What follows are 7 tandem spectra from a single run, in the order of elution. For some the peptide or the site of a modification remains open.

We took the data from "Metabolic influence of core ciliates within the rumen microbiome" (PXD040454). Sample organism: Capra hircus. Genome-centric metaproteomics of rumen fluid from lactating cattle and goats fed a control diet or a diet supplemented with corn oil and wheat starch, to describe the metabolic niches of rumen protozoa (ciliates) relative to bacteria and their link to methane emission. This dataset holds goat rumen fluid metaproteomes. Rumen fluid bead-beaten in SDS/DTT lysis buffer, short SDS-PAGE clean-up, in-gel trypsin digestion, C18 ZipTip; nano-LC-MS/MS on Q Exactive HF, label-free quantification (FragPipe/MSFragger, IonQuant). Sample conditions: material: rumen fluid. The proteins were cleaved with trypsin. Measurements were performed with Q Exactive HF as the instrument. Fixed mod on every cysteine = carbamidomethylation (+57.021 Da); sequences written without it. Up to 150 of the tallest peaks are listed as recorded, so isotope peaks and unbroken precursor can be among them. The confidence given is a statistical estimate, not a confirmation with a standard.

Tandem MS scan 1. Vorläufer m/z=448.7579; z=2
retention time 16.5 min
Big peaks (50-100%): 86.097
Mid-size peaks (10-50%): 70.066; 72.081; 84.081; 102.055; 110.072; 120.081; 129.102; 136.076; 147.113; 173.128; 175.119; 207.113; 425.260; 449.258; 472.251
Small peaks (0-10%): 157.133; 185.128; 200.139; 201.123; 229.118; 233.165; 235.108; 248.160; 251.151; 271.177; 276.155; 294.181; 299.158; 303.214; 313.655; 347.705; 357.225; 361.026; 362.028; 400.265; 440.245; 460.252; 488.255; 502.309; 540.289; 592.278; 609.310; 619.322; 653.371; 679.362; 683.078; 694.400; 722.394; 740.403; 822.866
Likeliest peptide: SLRDHLR
Confidence: likely
Explained peaks: 175.119 [y_1]; 425.260 [y_3]; 540.289 [y_4]; 201.123 [b_2]; 357.225 [b_3]; 472.251 [b_4]; 609.310 [b_5]; 722.394 [b_6]; 271.177 [y_2-NH3]; 679.362 [y_5-NH3]; 592.278 [b_5-NH3]; 173.128 [a_2]; 694.400 [a_6]; 440.245 [precursor-NH3²⁺]; 251.151 [int HL]; 86.097 [imm L/I]; 110.072 [imm H]

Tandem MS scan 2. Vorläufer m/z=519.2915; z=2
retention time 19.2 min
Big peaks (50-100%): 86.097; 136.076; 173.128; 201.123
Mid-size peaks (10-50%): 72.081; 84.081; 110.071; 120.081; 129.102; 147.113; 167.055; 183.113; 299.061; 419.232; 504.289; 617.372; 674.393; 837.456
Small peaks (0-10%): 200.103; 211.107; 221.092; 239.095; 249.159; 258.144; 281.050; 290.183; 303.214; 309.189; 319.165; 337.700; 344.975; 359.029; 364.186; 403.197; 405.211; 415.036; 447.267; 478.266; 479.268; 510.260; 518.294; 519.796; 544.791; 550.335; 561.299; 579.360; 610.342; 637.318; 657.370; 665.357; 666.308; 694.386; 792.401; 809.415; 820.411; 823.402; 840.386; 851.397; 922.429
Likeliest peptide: SLYGLGGSKR
Confidence: probable
PTMs: none; Matched intensity: 64%; Order not fixed by the main ion series: S1-L2, G7-S8, K9-R10
Explained peaks: 303.214 [y_2]; 447.267 [y_4]; 504.289 [y_5]; 617.372 [y_6]; 309.189 [y_6²⁺]; 674.393 [y_7]; 337.700 [y_7²⁺]; 837.456 [y_8]; 419.232 [y_8²⁺]; 201.123 [b_2]; 364.186 [b_3]; 657.370 [y_7-NH3]; 183.113 [b_2-H2O]; 403.197 [b_4-H2O]; 173.128 [a_2]; 221.092 [int YG]; 84.081 [imm K-NH3]; 86.097 [imm L/I]; 136.076 [imm Y]

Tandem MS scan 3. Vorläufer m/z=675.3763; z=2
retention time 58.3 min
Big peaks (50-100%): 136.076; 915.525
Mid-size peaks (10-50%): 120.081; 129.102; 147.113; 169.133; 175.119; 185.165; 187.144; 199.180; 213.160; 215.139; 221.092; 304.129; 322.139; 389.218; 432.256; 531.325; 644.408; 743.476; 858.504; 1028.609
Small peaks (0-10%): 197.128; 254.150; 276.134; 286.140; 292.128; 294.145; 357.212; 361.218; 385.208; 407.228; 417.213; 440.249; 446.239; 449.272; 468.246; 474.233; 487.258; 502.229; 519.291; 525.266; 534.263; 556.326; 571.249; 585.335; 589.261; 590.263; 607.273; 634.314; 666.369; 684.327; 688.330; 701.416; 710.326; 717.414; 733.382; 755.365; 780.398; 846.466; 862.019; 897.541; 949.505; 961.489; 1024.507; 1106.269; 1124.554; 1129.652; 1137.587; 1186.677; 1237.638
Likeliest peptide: none found

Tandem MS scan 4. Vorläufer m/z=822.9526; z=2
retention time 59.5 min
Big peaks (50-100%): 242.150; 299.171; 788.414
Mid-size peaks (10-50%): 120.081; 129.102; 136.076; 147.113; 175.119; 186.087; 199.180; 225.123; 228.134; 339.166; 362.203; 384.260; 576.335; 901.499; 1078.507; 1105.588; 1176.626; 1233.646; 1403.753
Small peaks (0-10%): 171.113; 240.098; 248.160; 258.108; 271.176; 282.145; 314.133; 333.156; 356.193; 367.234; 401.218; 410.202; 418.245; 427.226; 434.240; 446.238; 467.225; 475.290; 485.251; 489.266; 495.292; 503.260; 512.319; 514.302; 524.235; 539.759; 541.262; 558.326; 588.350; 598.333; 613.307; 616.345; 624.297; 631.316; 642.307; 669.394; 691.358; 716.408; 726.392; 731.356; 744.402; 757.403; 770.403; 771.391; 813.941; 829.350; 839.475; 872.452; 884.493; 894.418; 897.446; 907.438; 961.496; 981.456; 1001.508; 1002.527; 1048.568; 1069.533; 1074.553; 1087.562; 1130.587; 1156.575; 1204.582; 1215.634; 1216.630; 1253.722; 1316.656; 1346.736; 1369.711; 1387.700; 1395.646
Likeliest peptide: no peptide assigned

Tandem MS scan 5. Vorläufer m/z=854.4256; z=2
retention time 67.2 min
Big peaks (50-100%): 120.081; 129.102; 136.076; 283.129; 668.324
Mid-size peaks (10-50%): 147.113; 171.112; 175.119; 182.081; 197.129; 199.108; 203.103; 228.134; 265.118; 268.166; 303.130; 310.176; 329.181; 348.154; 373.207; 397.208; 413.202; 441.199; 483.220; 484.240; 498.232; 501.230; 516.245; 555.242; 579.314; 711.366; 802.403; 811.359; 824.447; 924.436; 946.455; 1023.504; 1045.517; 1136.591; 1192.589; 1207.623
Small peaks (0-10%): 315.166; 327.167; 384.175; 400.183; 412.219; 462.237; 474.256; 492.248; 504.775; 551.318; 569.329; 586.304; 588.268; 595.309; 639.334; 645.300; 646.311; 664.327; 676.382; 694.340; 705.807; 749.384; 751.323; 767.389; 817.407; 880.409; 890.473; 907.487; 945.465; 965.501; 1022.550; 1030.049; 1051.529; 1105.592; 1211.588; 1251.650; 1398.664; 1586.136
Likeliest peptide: not identified

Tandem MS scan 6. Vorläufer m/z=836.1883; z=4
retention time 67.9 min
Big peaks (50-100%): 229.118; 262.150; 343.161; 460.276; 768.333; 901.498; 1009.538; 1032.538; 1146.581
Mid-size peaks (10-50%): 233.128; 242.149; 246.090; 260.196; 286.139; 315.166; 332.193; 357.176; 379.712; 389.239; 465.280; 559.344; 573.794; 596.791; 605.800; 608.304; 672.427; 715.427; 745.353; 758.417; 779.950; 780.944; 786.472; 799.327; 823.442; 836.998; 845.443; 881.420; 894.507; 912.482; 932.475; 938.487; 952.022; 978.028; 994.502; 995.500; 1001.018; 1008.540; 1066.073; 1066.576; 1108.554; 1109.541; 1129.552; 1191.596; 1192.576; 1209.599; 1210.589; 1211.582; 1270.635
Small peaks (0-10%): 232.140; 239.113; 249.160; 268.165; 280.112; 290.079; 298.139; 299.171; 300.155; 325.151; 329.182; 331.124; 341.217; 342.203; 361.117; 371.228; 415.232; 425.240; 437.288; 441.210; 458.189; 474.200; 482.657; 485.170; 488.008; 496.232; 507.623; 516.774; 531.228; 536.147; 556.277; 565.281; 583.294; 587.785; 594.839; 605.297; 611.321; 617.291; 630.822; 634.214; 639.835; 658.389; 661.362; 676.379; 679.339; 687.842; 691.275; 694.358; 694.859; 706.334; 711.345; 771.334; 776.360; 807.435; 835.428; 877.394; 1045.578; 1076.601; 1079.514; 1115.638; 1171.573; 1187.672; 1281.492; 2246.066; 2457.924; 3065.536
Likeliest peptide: unknown

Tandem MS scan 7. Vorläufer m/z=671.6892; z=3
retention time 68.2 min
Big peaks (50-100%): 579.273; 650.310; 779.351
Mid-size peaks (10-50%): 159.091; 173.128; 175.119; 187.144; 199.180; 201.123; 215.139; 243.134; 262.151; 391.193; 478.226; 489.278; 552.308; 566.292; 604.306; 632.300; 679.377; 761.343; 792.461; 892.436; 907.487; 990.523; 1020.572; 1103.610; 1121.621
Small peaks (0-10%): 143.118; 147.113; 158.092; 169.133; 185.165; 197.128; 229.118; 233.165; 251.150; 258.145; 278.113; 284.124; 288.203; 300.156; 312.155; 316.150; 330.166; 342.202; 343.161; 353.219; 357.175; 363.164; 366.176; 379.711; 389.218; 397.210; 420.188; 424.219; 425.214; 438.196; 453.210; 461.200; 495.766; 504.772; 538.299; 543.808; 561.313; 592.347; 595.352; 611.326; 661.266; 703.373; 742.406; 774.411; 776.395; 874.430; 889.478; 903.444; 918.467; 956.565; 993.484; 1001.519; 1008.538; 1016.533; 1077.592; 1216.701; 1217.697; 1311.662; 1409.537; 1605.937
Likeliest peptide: none found